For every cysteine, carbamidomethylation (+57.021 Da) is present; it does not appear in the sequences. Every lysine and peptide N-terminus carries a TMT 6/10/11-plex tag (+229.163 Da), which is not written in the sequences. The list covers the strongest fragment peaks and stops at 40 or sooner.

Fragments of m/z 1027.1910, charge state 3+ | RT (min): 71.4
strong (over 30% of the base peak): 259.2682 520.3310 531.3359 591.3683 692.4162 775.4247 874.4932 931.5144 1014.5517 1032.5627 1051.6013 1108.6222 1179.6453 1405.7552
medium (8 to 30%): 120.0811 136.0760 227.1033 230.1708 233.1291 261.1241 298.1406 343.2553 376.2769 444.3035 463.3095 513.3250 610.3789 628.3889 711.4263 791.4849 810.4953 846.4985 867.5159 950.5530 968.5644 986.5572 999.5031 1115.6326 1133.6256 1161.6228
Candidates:
1. ITSPM(+15.99)VGTFYASSSPEAGPYVTAGSK 0.99
Modified residues: oxidation on M5; Calculated mass: 3078.5625 Da; Error: -3.7 ppm; Explained intensity: 85%; Backbone bonds with an ion: 17 of 25; Protein match: Biotin carboxyl carrier protein of acetyl-CoA carboxylase (accB, P49786); Residues: 84-109; Taxon: Bacillus subtilis; Measured neutral mass: 3078.551 Da
Explained peaks: Imm-F (120.0811), Imm-Y (136.0760), int PE (227.1033), cleaved tag (230.1708), int PY-CO (233.1291), int PY (261.1241), int PEA (298.1406), b1 (343.2553), y1 (376.2769), b2 (444.3035), y2 (463.3095), b3-H2O (513.3250), y3 (520.3310), b3 (531.3359), y4 (591.3683), b4-H2O (610.3789), b4 (628.3889), y5 (692.4162), b5-CH4SO (711.4263), b5 (775.4247), y6 (791.4849), b6-CH4SO (810.4953), a6 (846.4985), b7-CH4SO (867.5159), b6 (874.4932), b7 (931.5144), b8-CH4SO (968.5644), b8-H2O (1014.5517), b8 (1032.5627), y8 (1051.6013), y9 (1108.6222), b9-CH4SO (1115.6326), b9-H2O (1161.6228), y12 (1405.7552)

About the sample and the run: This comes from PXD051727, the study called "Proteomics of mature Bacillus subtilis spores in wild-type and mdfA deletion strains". organism=Bacillus subtilis PY79. Spores lysed in 8 M urea, reduced with TCEP, alkylated with chloroacetamide, digested with LysC and trypsin, C18 desalted, TMT10plex labelled, high-pH reversed-phase fractionated into 8 fractions; nano-UPLC C18 with Orbitrap Fusion Lumos HCD data-dependent acquisition. Recorded for this sample: strain: PY79; material: mature spores; extract: high pH reversed-phase peptide fraction; fraction: 5. Protease used: trypsin.